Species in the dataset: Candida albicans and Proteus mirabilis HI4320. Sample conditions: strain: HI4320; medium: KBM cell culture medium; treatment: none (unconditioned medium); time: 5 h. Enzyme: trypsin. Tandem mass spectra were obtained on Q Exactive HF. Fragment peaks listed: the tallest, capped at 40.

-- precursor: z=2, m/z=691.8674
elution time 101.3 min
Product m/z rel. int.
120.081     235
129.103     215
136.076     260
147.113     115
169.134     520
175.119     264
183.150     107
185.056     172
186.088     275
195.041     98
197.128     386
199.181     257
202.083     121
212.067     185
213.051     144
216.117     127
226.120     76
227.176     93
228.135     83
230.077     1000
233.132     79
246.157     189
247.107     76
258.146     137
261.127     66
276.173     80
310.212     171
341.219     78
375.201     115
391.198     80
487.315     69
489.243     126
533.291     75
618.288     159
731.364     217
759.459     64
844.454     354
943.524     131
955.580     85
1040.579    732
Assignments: y1 (175.119), y2 (246.157), y3 (375.201), y4 (489.243), y5 (618.288), y6 (731.364), y7 (844.454), y8 (943.524), y9 (1040.579), b2 (230.077), b2-H2O (212.067), b2-NH3 (213.051), a2 (202.083), internal PV-CO (169.134), internal PV (197.128), internal LL-CO (199.181), internal LL (227.176), internal NI (228.135), internal IPV (310.212)
Possible peptides:
  DNIPVLLENEAR | confident
Modifications: none | Intensity explained: 67% | Protein match: UPF0434 protein PMI0721 (PMI0721, B4ET33) | Position in protein: 40-51 | Taxon: Proteus mirabilis | Residues whose order the peaks leave open: D1-N2